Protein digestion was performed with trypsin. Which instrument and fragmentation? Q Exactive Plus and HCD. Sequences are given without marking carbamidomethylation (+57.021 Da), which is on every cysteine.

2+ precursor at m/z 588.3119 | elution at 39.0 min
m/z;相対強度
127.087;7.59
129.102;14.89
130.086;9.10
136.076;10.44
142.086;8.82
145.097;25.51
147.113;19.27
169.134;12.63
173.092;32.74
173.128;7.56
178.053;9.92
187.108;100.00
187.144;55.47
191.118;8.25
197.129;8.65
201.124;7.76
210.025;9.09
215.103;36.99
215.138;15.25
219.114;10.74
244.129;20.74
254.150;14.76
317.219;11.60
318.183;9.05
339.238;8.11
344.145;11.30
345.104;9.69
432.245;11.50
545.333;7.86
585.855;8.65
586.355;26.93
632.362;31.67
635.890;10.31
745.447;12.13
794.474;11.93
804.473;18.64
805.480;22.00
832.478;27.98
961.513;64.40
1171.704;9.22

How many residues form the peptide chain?
It contains 11 residues.

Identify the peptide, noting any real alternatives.
1. DVESLSLDGLK	confident

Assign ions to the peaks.
a2 at 187.11 | y9 at 961.51 | b2 at 215.10 | y6 at 632.36 | y8 at 832.48 | y1 at 147.11 | y1-H2O at 129.10 | y7 at 745.45 | y3 at 317.22 | y4 at 432.25 | b3 at 344.15 | y1-NH3 at 130.09 | y5 at 545.33 | int. SL at 201.12 | int. SL-CO at 173.13